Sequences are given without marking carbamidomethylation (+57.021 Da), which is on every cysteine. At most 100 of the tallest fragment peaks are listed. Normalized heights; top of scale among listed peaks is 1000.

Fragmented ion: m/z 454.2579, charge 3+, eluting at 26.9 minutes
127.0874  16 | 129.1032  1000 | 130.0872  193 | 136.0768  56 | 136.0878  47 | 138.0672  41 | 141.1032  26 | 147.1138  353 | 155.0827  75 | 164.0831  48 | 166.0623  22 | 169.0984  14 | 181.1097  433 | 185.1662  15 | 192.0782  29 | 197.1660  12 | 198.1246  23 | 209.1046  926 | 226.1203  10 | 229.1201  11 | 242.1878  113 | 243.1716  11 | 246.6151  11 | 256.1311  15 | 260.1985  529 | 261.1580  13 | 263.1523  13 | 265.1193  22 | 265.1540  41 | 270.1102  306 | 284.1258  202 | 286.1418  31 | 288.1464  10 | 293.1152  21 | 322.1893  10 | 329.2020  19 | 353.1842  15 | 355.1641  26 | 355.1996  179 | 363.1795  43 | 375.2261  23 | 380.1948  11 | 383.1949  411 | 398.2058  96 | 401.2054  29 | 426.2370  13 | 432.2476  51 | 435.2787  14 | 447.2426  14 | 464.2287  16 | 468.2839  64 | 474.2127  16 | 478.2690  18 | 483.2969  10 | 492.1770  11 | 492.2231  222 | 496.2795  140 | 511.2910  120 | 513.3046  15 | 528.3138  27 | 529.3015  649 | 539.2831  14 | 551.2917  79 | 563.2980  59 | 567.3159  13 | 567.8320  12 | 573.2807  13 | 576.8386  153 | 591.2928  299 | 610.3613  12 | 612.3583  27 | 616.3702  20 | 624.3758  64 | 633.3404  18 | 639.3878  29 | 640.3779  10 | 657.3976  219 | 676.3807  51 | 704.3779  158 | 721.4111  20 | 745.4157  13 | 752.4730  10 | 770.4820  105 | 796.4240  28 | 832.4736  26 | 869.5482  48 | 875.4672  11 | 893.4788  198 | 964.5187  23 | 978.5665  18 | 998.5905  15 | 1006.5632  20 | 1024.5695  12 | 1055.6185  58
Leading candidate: HAPGEVIKPGDLK
How sure: 99%
Competing matches: none close
Modified residues: none | Monoisotopic mass: 1359.7510 Da | Bonds covered: 12 of 12 | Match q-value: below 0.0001 | Protein: DnaJ homolog subfamily A member 2-like (LOC113501015, A0A7E5WAV9) | Organism: Trichoplusia ni | Precursor neutral mass: 1359.752 Da | Residues whose order the peaks leave open: none
Marked peaks: 147.1138 -> y1; 260.1985 -> y2; 375.2261 -> y3; 432.2476 -> y4; 529.3015 -> y5; 265.1540 -> y5²⁺; 657.3976 -> y6; 329.2020 -> y6²⁺; 770.4820 -> y7; 869.5482 -> y8; 435.2787 -> y8²⁺; 998.5905 -> y9; 1055.6185 -> y10; 528.3138 -> y10²⁺; 576.8386 -> y11²⁺; 612.3583 -> y12²⁺; 209.1046 -> b2; 363.1795 -> b4; 492.2231 -> b5; 246.6151 -> b5²⁺; 591.2928 -> b6; 704.3779 -> b7; 832.4736 -> b8; 551.2917 -> b11²⁺; 129.1032 -> y1-H2O; 130.0872 -> y1-NH3; 242.1878 -> y2-H2O; 243.1716 -> y2-NH3; 511.2910 -> y5-H2O; 639.3878 -> y6-H2O; 752.4730 -> y7-H2O; 567.8320 -> y11-H2O²⁺; 288.1464 -> b3-H2O; 474.2127 -> b5-H2O; 573.2807 -> b6-H2O; 181.1097 -> a2; 464.2287 -> a5; 563.2980 -> a6; 676.3807 -> a7; 127.0874 -> internal PG-CO; 141.1032 -> internal AP-CO; 155.0827 -> internal PG; 169.0984 -> internal AP; 226.1203 -> internal APG; 229.1201 -> internal EV; 270.1102 -> internal PGD; 284.1258 -> internal PGE; 286.1418 -> internal GEV; 355.1641 -> internal APGE; 383.1949 -> internal PGEV; 398.2058 -> internal KPGD; 496.2795 -> internal PGEVI; 624.3758 -> internal PGEVIK

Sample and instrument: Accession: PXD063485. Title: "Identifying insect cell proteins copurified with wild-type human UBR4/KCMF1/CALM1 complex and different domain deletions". The sample derives from Trichoplusia ni. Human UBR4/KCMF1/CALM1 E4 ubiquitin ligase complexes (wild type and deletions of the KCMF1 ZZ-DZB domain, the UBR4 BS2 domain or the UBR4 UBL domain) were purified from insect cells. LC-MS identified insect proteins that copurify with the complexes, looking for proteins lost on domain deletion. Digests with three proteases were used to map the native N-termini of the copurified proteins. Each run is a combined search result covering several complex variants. Conditions of this sample: strain: High Five cells; material: purified recombinant human UBR4/KCMF1/CALM1 complex with copurified insect proteins; extract: HisTrap affinity and size-exclusion purification. Cleaved with trypsin. MS2 spectra: HCD, acquired on Orbitrap Exploris 480.